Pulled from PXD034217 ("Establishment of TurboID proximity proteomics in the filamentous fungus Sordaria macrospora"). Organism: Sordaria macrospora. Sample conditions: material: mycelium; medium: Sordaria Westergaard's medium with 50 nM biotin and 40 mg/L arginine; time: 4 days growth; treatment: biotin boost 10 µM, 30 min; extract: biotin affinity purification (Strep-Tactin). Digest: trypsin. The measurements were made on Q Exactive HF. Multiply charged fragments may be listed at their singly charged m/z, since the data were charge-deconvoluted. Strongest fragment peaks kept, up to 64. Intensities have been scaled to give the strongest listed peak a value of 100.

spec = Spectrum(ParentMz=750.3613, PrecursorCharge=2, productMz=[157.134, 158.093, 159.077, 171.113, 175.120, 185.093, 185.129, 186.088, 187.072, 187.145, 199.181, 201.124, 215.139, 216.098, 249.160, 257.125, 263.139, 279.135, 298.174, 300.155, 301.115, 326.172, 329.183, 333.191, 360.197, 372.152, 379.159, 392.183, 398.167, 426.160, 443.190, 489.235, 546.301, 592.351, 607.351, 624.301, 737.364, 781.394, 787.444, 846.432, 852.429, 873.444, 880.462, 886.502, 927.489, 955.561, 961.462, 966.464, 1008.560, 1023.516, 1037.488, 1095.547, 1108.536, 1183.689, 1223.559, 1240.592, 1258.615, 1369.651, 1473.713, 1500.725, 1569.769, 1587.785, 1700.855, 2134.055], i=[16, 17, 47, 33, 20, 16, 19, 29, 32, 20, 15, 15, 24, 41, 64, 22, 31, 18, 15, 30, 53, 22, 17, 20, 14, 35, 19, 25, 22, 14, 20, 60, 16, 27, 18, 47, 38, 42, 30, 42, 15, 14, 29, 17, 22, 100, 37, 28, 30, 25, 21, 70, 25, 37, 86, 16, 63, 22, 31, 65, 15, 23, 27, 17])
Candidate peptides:
1) YIDFDGEDVGTLR (prob. 90%)
Calculated mass: 1498.6940 Da
Mass error: +9.4 ppm
Explained intensity: 16%
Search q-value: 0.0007
Protein's organism: Sordaria macrospora
Neutral mass: 1498.708 Da
Assignments: y1-NH3+ 158.093, y1+ 175.120, a2+ 249.160, b3+ 392.183, y8+ 846.432, y9+ 961.462, y10+ 1108.536, y11+ 1223.559